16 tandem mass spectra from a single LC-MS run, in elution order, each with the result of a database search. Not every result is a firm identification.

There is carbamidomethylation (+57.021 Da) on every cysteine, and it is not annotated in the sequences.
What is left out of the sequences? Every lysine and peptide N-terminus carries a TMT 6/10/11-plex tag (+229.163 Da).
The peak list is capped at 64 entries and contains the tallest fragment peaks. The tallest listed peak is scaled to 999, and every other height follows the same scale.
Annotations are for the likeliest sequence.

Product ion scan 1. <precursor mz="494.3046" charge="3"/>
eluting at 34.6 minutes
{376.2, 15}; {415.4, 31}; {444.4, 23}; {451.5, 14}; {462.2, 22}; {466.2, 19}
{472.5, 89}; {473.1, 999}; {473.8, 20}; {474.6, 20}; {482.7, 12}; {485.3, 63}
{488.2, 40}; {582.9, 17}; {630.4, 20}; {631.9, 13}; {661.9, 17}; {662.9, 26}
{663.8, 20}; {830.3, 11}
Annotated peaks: none
Candidates, best first: none found
Measured neutral mass: 1479.892 Da

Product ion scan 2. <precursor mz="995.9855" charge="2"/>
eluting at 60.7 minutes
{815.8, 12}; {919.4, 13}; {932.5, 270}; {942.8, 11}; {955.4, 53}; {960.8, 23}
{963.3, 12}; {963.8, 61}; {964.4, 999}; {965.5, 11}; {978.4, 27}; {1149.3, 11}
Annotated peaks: none
Candidates, best first:
1) LM[Oxidation]ESHGFEEYM[Oxidation]K - 0.60
Measured neutral mass: 1989.956 Da

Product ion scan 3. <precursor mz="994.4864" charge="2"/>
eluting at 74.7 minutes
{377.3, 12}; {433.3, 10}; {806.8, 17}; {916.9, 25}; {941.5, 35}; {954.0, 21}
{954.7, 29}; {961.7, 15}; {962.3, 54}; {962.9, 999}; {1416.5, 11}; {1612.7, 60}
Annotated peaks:
ion	m/z
b1	377.3
y2	433.3
b11	1612.7
Candidates, best first:
1) M[Oxidation]PVCYQCLEEGK - 0.90
Mods: oxidation on M1 | Measured neutral mass: 1986.958 Da

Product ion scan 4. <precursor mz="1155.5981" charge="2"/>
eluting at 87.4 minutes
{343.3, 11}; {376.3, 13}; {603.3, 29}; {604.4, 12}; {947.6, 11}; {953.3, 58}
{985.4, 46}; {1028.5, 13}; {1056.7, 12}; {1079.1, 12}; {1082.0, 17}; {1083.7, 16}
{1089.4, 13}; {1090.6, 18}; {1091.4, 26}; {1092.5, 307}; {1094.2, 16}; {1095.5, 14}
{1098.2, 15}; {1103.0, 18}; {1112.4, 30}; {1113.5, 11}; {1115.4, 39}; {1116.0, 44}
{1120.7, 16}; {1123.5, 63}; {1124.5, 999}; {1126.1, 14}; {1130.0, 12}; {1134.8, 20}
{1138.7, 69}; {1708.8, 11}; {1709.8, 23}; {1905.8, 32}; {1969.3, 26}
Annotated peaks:
ion	m/z
y1	376.3
y3	603.3
y3 iso1	604.4
Candidates, best first:
1) LPLM[Oxidation]ECVQM[Oxidation]TQDVQK - 0.90
Mods: oxidation on M4 and oxidation on M9 | Measured neutral mass: 2309.182 Da

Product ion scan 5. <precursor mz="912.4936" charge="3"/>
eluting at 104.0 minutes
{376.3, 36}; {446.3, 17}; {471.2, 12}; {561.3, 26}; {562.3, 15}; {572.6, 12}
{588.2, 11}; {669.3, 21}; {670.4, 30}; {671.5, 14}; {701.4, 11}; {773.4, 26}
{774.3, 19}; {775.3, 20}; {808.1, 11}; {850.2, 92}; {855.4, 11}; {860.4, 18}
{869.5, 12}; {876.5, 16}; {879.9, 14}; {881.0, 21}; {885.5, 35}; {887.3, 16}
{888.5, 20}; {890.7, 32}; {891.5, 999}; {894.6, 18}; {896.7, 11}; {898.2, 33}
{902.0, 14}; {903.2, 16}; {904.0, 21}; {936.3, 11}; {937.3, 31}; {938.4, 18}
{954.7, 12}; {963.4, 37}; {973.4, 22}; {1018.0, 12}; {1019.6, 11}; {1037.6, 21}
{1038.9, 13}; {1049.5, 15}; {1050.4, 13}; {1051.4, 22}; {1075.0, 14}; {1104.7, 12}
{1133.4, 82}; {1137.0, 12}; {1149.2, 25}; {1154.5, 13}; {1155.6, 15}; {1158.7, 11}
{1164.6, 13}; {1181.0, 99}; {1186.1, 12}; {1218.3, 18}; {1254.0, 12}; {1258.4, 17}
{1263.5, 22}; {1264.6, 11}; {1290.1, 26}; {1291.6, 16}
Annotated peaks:
ion	m/z
y1	376.3
a4	670.4
y14^2	850.2
y6-NH3	885.5
b7	1037.6
b20^2	1181.0
Candidates, best first:
1) AYSM[Oxidation]ILLPAEEEAAVGTRPDK - 0.90
Mods: oxidation on M4 | Measured neutral mass: 2734.459 Da

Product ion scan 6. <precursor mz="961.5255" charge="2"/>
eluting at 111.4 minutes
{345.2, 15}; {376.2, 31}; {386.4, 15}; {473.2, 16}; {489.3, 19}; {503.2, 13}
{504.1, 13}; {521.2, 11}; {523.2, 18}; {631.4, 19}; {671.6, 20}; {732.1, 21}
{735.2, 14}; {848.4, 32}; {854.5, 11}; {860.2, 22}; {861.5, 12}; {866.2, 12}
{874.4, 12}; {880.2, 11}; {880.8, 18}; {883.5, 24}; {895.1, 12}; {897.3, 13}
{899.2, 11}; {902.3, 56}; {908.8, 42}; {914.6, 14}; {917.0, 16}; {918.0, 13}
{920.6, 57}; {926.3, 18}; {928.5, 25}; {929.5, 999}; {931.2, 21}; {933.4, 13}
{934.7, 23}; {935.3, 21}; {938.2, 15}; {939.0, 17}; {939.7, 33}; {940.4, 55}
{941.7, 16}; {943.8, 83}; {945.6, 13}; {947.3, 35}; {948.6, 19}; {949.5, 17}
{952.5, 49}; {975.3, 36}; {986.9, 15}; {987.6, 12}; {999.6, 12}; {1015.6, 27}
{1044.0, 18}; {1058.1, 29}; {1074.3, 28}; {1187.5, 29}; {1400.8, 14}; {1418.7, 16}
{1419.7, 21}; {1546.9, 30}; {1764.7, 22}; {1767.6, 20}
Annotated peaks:
ion	m/z
y1	376.2
b4	732.1
y5	848.4
b5	860.2
y6-H2O	929.5
p-H2O^2	952.5
b6	975.3
b7	1074.3
b8	1187.5
Candidates, best first:
1) DQMQQDVIM[Oxidation]VLK - 0.90
Mods: oxidation on M9 | Measured neutral mass: 1921.036 Da

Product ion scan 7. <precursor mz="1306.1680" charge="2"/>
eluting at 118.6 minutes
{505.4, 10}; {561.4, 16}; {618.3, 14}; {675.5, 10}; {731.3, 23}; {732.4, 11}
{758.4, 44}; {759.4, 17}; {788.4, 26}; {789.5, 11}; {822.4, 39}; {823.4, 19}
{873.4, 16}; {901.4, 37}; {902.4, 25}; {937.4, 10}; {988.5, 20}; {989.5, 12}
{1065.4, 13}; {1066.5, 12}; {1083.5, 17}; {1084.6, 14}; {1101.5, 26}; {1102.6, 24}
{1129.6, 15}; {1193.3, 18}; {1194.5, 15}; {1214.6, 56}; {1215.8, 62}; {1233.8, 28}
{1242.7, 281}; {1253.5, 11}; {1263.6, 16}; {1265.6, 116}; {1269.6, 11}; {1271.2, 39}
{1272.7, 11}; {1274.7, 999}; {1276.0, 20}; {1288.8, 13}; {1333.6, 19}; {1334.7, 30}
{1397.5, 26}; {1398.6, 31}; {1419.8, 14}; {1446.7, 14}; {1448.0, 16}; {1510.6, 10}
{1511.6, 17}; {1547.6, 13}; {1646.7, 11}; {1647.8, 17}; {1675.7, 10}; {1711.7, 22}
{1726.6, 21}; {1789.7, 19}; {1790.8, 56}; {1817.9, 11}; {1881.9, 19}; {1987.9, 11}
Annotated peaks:
ion	m/z
b5	731.3
b5 iso1	732.4
b6	788.4
b6 iso1	789.5
y5	822.4
y5 iso1	823.4
b7	901.4
b7 iso1	902.4
b8	988.5
b8 iso1	989.5
b9	1101.5
b10	1214.6
y12	1397.5
Candidates, best first:
1) DSEGLGISIIGM[Oxidation]GAGADM[Oxidation]GLEK - 0.90
Mods: oxidation on M12 and oxidation on M18 | Measured neutral mass: 2610.321 Da

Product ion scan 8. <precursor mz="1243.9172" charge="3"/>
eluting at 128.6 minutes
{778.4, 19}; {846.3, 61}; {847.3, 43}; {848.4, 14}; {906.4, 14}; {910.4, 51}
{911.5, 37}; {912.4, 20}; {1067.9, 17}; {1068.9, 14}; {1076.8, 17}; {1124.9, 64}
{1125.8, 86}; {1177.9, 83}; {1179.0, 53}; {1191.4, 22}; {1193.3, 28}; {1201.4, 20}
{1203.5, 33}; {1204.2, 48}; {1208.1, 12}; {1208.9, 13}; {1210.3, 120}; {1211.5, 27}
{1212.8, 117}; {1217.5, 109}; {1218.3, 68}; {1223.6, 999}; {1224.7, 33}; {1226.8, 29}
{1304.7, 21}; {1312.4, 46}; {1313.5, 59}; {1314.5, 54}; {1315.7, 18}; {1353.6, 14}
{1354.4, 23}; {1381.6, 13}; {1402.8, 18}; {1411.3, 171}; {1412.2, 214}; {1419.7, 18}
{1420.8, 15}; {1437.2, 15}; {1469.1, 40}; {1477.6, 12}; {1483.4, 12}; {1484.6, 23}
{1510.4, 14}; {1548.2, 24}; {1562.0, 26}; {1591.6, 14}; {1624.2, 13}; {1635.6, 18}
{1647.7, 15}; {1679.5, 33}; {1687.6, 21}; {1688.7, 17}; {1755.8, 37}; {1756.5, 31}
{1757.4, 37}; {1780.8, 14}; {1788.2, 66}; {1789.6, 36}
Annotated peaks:
ion	m/z
y5	910.4
y5 iso1	911.5
b8	1312.4
y20^2	1412.2
Candidates, best first:
1) QQYEQCMDLQLFYRDTEQVDNWM[Oxidation]SK - 0.90
Mods: oxidation on M23 | Measured neutral mass: 3728.730 Da

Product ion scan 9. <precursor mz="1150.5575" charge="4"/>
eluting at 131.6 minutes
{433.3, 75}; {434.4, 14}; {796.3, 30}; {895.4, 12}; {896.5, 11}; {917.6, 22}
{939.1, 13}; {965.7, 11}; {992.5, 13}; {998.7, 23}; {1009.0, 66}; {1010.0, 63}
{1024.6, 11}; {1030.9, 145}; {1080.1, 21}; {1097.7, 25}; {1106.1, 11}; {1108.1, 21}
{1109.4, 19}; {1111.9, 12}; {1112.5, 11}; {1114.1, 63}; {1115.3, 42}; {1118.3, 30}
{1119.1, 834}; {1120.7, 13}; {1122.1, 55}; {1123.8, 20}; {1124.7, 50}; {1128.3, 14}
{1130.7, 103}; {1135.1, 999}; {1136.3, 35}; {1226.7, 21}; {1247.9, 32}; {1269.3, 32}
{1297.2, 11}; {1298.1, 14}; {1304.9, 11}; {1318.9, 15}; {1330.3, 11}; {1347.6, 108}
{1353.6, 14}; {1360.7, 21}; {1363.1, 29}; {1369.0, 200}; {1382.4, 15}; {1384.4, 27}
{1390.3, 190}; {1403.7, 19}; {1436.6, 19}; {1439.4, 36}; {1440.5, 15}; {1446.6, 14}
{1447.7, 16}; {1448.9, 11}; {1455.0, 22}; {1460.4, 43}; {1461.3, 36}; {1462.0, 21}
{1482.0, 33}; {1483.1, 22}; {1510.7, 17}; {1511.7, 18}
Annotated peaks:
ion	m/z
y2	433.3
y2 iso1	434.4
b5	796.3
b25^3	1030.9
b18^2	1122.1
Candidates, best first:
1) YSNSDVIIYVGCGERGNEM[Oxidation]SEVLRDFPELTM[Oxidation]EVDGK - 0.90
Mods: oxidation on M19 and oxidation on M31 | Measured neutral mass: 4598.201 Da

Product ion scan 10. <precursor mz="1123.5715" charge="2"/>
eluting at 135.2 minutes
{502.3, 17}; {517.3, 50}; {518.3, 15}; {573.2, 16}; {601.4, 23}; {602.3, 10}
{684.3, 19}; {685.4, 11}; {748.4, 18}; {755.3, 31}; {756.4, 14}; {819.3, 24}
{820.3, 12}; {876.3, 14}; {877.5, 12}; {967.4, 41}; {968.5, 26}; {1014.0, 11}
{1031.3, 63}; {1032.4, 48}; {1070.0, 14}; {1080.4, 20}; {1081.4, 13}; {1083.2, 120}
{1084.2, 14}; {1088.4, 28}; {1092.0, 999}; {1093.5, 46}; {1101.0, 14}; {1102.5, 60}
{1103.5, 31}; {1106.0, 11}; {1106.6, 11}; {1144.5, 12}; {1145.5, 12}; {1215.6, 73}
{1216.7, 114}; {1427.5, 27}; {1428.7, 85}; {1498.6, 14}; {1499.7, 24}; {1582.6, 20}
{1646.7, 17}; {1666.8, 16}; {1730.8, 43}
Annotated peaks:
ion	m/z
y5	517.3
y5 iso1	518.3
b4	601.4
b4 iso1	602.3
b6	819.3
b6 iso1	820.3
b8	1031.3
b8 iso1	1032.4
y10	1102.5
y10 iso1	1103.5
b9	1144.5
y11	1215.6
y13	1427.5
Candidates, best first:
1) NGTVM[Oxidation]APDLPEMLDLAGTR - 0.90
Mods: oxidation on M5 | Measured neutral mass: 2245.128 Da

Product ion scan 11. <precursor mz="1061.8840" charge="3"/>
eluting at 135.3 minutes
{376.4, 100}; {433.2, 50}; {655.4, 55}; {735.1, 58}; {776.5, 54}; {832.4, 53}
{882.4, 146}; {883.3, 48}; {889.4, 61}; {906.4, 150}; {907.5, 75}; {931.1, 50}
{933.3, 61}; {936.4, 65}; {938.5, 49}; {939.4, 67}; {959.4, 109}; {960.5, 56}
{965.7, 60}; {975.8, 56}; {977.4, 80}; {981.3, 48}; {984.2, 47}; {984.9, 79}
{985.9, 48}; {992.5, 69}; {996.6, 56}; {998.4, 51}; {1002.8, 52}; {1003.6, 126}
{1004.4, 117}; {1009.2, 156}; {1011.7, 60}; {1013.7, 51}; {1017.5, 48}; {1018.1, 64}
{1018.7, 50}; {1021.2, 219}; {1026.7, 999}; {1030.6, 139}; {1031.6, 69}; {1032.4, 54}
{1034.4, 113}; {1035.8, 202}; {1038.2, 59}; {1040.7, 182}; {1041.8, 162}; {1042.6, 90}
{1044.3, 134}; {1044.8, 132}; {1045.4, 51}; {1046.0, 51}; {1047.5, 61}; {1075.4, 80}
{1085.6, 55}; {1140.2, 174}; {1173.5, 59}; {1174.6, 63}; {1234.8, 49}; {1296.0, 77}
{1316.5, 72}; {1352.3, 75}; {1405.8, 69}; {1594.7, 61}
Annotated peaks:
ion	m/z
y1	376.4
b7-H2O	959.4
b7-H2O iso1	960.5
b7	977.4
y16-H2O^2	1026.7
y16^2	1035.8
y7-NH3	1085.6
y8	1173.5
Candidates, best first:
1) TSADEIMHQDIVPLCAADIQEQLK - 0.30
2) ATAGEANVPFITVSGSEFLEMFVGVGPAR via the M+1 peak - 0.10
More than one sequence is compatible with the scan.
Measured neutral mass: 3182.630 Da

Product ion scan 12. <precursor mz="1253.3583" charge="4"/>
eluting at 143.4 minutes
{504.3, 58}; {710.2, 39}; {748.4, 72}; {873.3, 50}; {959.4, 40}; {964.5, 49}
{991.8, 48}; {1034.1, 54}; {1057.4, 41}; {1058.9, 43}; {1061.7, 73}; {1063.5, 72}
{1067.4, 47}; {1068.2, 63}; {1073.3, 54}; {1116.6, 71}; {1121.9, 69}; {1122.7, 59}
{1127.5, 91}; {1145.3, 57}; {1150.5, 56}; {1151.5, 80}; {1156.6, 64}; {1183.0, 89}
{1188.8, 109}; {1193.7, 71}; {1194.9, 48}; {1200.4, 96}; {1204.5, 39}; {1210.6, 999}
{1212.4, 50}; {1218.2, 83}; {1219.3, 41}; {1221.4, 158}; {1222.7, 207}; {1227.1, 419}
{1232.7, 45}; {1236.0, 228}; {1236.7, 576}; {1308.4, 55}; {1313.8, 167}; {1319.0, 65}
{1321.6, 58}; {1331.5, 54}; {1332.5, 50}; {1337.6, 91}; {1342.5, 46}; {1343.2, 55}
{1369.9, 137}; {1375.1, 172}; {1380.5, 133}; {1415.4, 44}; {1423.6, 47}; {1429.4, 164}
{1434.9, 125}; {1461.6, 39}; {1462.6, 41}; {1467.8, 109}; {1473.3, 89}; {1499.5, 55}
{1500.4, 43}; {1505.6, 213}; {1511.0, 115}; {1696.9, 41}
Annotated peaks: none
Candidates, best first: unidentified
Measured neutral mass: 5009.404 Da

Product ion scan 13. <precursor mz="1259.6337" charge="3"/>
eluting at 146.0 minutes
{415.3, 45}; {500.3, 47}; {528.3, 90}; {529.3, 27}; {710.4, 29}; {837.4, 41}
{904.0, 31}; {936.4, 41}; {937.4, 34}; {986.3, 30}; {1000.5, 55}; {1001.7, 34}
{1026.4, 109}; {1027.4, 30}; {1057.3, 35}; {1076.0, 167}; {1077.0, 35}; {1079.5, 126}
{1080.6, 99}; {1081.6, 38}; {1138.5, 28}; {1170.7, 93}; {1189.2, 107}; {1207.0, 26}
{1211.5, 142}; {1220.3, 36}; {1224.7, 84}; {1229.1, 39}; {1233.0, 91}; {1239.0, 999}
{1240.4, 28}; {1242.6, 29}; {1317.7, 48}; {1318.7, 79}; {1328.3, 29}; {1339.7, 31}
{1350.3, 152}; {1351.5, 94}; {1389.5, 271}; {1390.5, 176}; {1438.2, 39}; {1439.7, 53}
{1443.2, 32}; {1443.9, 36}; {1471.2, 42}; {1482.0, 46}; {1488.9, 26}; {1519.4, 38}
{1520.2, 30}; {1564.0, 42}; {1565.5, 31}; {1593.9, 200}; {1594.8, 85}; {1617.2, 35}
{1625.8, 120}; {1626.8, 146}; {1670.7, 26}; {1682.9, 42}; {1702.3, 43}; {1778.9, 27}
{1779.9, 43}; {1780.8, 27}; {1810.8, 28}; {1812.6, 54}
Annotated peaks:
ion	m/z
b2	415.3
a3	500.3
b3	528.3
b3 iso1	529.3
y5	837.4
b7	1000.5
b7 iso1	1001.7
y15^2	1026.4
y16^2	1076.0
y7	1079.5
y7 iso1	1080.6
y22^2	1389.5
y26^2	1625.8
Candidates, best first:
1) ANIPIM[Oxidation]DTGENPEVPFPRDMIDLEANFEK - 0.90
Mods: oxidation on M6 | Measured neutral mass: 3775.879 Da

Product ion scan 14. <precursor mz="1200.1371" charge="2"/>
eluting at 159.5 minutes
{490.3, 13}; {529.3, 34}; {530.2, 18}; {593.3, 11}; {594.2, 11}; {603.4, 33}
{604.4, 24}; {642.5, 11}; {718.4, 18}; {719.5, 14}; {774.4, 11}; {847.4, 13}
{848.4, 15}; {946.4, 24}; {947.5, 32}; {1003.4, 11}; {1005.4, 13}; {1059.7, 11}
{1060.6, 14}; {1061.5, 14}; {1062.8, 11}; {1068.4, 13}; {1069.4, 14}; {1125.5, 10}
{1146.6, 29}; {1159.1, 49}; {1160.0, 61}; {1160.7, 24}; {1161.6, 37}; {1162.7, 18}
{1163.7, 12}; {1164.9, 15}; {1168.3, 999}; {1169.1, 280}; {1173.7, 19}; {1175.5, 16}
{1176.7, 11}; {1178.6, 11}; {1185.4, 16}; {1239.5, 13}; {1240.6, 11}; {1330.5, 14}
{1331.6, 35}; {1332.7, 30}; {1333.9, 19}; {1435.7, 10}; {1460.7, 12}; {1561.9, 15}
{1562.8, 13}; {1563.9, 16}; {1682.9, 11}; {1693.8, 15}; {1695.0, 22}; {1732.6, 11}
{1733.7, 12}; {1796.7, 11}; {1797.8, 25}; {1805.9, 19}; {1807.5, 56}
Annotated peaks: none
Candidates, best first: no reliable match
Measured neutral mass: 2398.260 Da

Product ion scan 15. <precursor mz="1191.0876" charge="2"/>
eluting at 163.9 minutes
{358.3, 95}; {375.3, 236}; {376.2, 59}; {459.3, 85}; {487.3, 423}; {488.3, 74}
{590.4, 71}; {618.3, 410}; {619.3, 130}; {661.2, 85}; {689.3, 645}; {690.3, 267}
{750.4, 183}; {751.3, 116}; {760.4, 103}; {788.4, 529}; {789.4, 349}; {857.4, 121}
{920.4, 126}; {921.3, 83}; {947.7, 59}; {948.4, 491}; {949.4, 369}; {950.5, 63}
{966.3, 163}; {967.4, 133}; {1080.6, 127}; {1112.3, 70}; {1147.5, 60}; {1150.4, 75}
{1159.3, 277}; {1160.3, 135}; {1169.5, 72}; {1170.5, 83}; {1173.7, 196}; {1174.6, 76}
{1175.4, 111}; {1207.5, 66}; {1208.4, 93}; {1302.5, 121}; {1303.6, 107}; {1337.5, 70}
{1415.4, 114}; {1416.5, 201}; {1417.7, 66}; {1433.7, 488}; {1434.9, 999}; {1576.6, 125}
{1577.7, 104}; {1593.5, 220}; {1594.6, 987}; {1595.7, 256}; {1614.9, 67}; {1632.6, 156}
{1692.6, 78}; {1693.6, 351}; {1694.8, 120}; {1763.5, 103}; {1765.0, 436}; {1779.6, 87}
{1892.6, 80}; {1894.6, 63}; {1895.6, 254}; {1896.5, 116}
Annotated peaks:
ion	m/z
b1	358.3
y3	375.3
y3 iso1	376.2
a2	459.3
b2	487.3
b2 iso1	488.3
a3	590.4
b3	618.3
b3 iso1	619.3
a4	661.2
b4	689.3
b4 iso1	690.3
y6	750.4
y6 iso1	751.3
a5	760.4
b5	788.4
b5 iso1	789.4
a6	920.4
b6	948.4
b6 iso1	949.4
y8	966.3
y10	1207.5
b9	1302.5
b9 iso1	1303.6
y12	1433.7
y13-NH3	1576.6
y13-NH3 iso1	1577.7
b12-NH3	1614.9
Candidates, best first:
1) QEMAVCPEQLSEFLDSLR - 0.99
Mods: only the fixed ones | Measured neutral mass: 2380.161 Da

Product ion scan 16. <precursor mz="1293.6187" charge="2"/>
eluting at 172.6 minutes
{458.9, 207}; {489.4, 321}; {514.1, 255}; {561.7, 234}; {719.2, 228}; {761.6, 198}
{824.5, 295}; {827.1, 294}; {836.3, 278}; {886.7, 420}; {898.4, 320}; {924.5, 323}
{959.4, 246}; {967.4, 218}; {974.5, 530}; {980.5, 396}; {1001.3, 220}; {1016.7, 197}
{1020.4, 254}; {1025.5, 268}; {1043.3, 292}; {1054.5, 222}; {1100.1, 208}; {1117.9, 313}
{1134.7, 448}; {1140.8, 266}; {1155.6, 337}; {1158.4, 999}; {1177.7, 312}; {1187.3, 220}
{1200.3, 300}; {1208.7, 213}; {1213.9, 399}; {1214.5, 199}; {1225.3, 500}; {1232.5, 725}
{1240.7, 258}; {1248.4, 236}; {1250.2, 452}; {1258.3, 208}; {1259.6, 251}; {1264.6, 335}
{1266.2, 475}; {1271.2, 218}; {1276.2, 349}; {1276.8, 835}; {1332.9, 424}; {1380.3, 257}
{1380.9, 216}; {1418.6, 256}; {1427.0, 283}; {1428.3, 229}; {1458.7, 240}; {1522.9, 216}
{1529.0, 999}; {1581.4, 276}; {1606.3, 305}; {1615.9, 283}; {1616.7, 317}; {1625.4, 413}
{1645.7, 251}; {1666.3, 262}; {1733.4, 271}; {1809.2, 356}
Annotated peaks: none
Candidates, best first: none found
Measured neutral mass: 2585.223 Da

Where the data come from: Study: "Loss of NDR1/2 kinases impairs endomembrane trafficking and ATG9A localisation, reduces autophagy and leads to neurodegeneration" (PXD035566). The sample analysed here came from Mus musculus. The study asks how loss of the kinases NDR1 and NDR2 in neurons affects brain proteostasis, endocytosis and autophagy. Hippocampi from five neuron-specific Ndr1/2 double knockout mice and five control littermates at postnatal day 20 were TMT 10-plex labelled and analysed for total proteome and phosphoproteome. Only two runs are deposited: one high-pH fraction of the total proteome acquired with two fragmentation methods. Digestion of the proteins employed trypsin. The peptide ions were fragmented by CID; the mass spectrometer was Orbitrap Eclipse. MS2 resolution: low (0.5 m/z tolerance).